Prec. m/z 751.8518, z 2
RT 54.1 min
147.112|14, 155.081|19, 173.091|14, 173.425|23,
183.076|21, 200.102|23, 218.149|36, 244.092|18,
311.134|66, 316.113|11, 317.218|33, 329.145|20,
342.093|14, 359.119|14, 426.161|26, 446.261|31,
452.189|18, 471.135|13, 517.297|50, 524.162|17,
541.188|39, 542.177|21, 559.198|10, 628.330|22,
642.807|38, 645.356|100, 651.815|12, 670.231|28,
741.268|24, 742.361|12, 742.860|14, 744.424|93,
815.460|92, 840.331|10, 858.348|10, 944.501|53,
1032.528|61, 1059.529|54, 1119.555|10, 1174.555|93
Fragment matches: 147.112: y1, 173.091: a2, 183.076: b2-H2O, 200.102: int. AQ, 218.149: y2, 244.092: int. QD, 311.134: b3-H2O, 316.113: int. DEA, 317.218: y3, 329.145: b3, 359.119: int. QDD, 426.161: b4-H2O, 446.261: y4, 517.297: y5, 541.188: b5-H2O, 542.177: b5-NH3, 559.198: b5, 628.330: y6-NH3, 642.807: y12-H2O++, 645.356: y6, 651.815: y12++, 670.231: b6-H2O, 741.268: b7-H2O, 744.424: y7, 815.460: y8, 840.331: b8-H2O, 858.348: b8, 944.501: y9, 1059.529: y10, 1174.555: y11
Matches:
  EAQDDEAVQAEVAK, probability 99%
Elemental formula: C61H99N17O27
Mass error: -0.4 ppm
Matched intensity: 84%
Bonds covered: 12 of 13
From protein: Phosphoglucosamine mutase (glmM, A0ABV1D0V2)
Species: Enterocloster hominis
Precursor neutral mass: 1501.689 Da
Order taken from the database: E1-A2

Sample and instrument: Recorded for this sample: material: cell lysate; treatment: vehicle (DMSO); time: 4 h. Enzyme: trypsin. MS used: Orbitrap Fusion.